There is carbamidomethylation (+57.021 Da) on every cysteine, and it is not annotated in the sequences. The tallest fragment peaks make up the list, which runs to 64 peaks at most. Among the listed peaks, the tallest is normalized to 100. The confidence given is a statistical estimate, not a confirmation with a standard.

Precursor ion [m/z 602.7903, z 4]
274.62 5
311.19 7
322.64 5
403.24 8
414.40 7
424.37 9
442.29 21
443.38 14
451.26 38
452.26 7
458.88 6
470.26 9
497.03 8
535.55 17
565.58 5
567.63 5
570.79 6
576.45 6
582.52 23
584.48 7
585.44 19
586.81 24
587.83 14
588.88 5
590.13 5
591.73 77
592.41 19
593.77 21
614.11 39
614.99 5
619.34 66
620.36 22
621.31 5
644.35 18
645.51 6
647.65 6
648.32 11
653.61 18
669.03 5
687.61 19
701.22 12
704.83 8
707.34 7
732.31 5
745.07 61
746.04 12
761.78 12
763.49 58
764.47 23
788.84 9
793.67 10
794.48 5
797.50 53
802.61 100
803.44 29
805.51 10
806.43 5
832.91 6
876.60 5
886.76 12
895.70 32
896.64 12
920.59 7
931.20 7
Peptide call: HAEIPAWDDM(+15.99)PEDLKPVLCR
Reliability: 99%
Modified residues: oxidation on M10 | Formula: C105H162N28O33S2 | Matched intensity: 50% | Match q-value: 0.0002 | From protein: Possible arylsulfatase AtsD (Aryl-sulfate sulphohydrolase) (Arylsulphatase) (atsD, I6XVW9) | Neutral mass: 2407.132 Da
Assigned peaks:
| m/z | ion |
|---|---|
| 403.24 | b7^2 |
| 451.26 | b4 |
| 452.26 | b4+i |
| 535.55 | y13^3 |
| 591.73 | b10^2 |
| 614.11 | y10^2 |
| 619.34 | b6 |
| 620.36 | b6+i |
| 644.35 | y5 |
| 645.51 | y5+i |
| 653.61 | y16^3 |
| 687.61 | y11^2 |
| 704.83 | b12^2 |
| 745.07 | y12^2 |
| 802.61 | y13^2 |
| 805.51 | b7 |
| 806.43 | b7+i |
| 895.70 | y14^2 |
| 920.59 | b8 |

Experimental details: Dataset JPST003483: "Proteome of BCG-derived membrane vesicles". Source species: Mycobacterium tuberculosis variant bovis BCG. Vesicle proteins (10 µg) separated by 12% SDS-PAGE, Coomassie stained, 4 gel pieces per lane excised, reduced, alkylated, trypsin in-gel digested; nanoLC-MS/MS on Orbitrap Velos Pro with Advance UHPLC. Experimental condition: strain: BCG; material: membrane vesicles; extract: SDS-PAGE in-gel tryptic digest. The proteins were cleaved with trypsin. Tandem mass spectra were obtained on LTQ Orbitrap Velos Pro. Expect fragment mass errors of up to 0.5 m/z.